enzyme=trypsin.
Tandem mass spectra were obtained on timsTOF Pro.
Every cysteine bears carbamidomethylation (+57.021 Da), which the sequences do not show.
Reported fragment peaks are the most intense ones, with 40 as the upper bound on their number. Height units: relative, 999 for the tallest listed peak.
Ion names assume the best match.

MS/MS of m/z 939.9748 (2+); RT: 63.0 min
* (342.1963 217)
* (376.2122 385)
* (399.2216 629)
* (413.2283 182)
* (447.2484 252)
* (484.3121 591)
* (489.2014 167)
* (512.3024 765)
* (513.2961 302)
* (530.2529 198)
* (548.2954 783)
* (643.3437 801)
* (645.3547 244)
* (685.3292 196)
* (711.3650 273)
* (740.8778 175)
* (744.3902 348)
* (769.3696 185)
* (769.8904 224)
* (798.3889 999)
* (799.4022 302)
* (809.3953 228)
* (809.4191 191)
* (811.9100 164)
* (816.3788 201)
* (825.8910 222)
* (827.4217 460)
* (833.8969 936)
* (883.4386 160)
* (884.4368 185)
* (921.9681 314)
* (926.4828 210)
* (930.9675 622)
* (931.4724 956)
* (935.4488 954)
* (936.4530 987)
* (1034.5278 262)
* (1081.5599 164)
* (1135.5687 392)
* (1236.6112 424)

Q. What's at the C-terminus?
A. K, lysine.

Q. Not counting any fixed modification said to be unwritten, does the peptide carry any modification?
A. No reportable modification.

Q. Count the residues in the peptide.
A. 17 residues.

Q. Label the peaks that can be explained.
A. {"y3 +TQK": 376.21, "y4 +A": 447.25, "y5 +T": 548.30, "y6 +Y": 711.37, "y7 +S": 798.39, "y8 +H": 935.45, "y9 +V": 1034.53, "y10 +T": 1135.57, "y11 +T": 1236.61, "y13²⁺ +LM": 740.88, "y14²⁺ +G": 769.37, "y15²⁺ +E": 833.90, "y16²⁺ +V": 883.44, "b3 +IVE": 342.20, "b4 +G": 399.22, "b5 +L": 512.30, "b6 +M": 643.34, "b7 +T": 744.39, "b10 +TVH": 1081.56, "b8-H2O": 827.42, "b9-H2O": 926.48, "a5": 484.31, "precursor-H2O²⁺": 930.97, "precursor-NH3²⁺": 931.47, "internal HSYT": 489.20, "y8 M+1": 936.45}

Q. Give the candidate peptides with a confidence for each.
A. IVEGLMTTVHSYTATQK, probability 99%